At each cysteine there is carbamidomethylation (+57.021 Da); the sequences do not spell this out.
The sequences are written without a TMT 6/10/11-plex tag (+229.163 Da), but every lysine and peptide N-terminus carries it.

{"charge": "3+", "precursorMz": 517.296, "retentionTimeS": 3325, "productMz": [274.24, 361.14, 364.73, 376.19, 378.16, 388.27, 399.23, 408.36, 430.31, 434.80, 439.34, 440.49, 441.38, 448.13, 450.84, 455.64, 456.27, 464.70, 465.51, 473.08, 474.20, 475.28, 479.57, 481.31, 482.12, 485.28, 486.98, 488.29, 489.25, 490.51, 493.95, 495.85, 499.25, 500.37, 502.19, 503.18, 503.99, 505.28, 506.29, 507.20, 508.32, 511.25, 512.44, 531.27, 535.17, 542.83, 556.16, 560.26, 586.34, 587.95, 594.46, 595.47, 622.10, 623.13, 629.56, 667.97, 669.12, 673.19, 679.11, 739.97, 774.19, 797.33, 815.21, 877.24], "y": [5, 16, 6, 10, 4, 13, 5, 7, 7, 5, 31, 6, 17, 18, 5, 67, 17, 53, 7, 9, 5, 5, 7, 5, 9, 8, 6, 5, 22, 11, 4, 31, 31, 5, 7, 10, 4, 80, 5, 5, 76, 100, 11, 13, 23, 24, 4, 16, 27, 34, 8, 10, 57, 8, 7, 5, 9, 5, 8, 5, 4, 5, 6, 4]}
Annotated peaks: 511.25 parent-18(3+); 508.32 b9(2+); 455.64 b8-18(2+); 622.10 y6; 464.70 b8(2+); 499.25 b9-18(2+); 586.34 b11-18(2+); 542.83 b10-18(2+); 535.17 y5; 448.13 y4; 361.14 y3; 531.27 y11-18(2+); 595.47 b11(2+); 623.13 y6+i; 274.24 y2
Best match: AGLSLGSISSSSVR 99%
PTMs: only the fixed ones
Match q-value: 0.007
Protein's organism: Mus musculus
Precursor neutral mass: 1548.866 Da
Residues the ladder does not order: A1-I8, V13-R14

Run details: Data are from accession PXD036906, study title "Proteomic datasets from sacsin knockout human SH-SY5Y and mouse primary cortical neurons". The sample comes from Mus musculus. The protease used was trypsin. Fragment ions were generated by CID. Fragments were measured at unit resolution, so match them within 0.5 m/z.